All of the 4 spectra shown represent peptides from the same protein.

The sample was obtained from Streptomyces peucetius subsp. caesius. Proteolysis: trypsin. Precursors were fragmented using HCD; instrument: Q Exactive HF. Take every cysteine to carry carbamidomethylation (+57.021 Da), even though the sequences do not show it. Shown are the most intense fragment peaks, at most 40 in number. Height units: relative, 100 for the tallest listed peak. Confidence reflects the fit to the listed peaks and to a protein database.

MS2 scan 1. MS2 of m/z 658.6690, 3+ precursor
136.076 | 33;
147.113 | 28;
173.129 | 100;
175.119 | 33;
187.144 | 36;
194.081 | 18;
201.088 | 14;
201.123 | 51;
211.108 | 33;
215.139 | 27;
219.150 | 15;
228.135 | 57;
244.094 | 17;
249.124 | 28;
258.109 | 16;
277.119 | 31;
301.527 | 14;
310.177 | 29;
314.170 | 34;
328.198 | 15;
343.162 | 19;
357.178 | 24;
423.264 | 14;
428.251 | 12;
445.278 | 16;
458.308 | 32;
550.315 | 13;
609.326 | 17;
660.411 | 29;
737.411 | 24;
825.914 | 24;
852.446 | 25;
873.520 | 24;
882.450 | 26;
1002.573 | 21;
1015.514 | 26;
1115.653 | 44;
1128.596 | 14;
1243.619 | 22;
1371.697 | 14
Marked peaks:
- 147.113: y1 +K
- 310.177: y2 +Y
- 423.264: y3 +I
- 609.326: y5 +GE
- 737.411: y6 +K
- 852.446: y7 +D
- 1015.514: y8 +Y
- 1128.596: y9 +L
- 1243.619: y10 +D
- 1371.697: y11 +Q
- 228.135: b2 +VQ
- 357.178: b3 +E
- 211.108: b2-NH3
- 343.162: internal-VQD
- 428.251: internal-KGEI
- 136.076: Imm-Y
Candidate peptides:
#1 VQEFVQDLYDKGEIYK [almost certain, 99%]

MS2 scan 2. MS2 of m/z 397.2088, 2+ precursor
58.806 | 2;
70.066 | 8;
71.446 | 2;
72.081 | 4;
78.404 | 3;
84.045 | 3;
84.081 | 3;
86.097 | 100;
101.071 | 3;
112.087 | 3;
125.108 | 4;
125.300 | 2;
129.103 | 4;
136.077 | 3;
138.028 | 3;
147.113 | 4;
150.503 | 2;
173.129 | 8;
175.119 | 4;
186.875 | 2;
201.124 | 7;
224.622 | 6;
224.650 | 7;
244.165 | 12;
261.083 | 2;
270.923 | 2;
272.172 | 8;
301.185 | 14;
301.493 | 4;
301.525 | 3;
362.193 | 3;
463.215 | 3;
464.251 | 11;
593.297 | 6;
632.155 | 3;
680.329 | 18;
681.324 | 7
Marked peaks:
- 147.113: y1 +K
- 244.165: y2 +P
- 301.185: y3 +G
- 464.251: y4 +Y
- 593.297: y5 +E
- 680.329: y6 +S
- 201.124: b2 +LS
- 129.103: y1-H2O
- 173.129: a2
- 70.066: Imm-P
- 84.045: Imm-E-H2O
- 84.081: Imm-K-NH3
- 86.097: Imm-L/I
- 136.077: Imm-Y
Candidate peptides:
#1 LSEYGPK [almost certain, 99%]

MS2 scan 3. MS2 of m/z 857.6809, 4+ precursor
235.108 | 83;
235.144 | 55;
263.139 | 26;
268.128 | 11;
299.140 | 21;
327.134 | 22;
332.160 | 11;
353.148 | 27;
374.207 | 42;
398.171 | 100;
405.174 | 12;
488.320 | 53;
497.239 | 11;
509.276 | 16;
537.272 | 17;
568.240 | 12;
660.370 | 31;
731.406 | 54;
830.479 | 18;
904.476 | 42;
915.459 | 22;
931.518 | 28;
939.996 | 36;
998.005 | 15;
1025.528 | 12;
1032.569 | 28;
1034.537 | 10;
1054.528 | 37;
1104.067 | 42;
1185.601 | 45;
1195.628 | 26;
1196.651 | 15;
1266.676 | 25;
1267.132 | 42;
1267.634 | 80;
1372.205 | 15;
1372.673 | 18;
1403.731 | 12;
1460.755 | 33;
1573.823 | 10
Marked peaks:
- 488.320: y4
- 660.370: y6 +GD
- 731.406: y7 +A
- 830.479: y8 +V
- 931.518: y9 +T
- 1032.569: y10 +T
- 1195.628: y11 +Y
- 1266.676: y12 +A
- 1403.731: y13 +H
- 1460.755: y14 +G
- 1573.823: y15 +L
- 904.476: y17²⁺ +PH
- 939.996: y18²⁺ +A
- 1054.528: y20²⁺ +ND
- 1104.067: y21²⁺ +V
- 1185.601: y22²⁺ +Y
- 1267.132: y23²⁺ +Y
- 1372.205: y25²⁺ +PI
- 235.108: b2 +AY
- 398.171: b3 +Y
- 497.239: b4 +V
- 235.144: internal-YV-CO
- 263.139: internal-YV
- 299.140: internal-YY-CO
- 327.134: internal-YY
- 374.207: internal-PIY
- 537.272: internal-PIYY
- 1267.634: y23²⁺ M+1
Candidate peptides:
#1 AYYVSTPIYYVNDAPHLGHAYTTVAGDVLTR [almost certain, 99%]

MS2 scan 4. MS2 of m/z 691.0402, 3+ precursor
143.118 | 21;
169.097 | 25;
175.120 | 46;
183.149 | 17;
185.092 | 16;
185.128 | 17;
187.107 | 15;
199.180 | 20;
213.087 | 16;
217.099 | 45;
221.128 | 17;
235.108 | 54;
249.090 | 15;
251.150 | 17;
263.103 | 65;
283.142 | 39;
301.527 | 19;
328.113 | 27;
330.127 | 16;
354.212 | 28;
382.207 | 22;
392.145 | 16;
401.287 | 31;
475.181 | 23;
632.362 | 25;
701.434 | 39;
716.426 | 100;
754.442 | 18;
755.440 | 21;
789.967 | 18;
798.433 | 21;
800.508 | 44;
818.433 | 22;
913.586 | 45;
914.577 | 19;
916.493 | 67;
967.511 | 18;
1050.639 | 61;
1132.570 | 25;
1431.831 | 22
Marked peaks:
- 175.120: y1 +R
- 401.287: y3 +IL
- 701.434: y6 +GKD
- 800.508: y7 +V
- 913.586: y8 +L
- 1050.639: y9 +H
- 1431.831: y13
- 716.426: y13²⁺
- 789.967: y14²⁺ +F
- 263.103: b2 +FD
- 392.145: b3 +E
- 475.181: b4-H2O
- 235.108: a2
- 169.097: internal-PA
- 251.150: internal-HL
- 283.142: internal-PAN
- 382.207: internal-PANV
Candidate peptides:
#1 FDETFPANVHLVGKDILR [almost certain, 99%]

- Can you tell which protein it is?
  Methionine--tRNA ligase (metG, A0ABY6I8N3).

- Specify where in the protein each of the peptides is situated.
  AYYVSTPIYYVNDAPHLGHAYTTVAGDVLTR (13-43), VQEFVQDLYDKGEIYK (114-129), LSEYGPK (178-184), FDETFPANVHLVGKDILR (260-277).

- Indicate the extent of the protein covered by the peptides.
  Sequence coverage: 72/535 residues, 13%.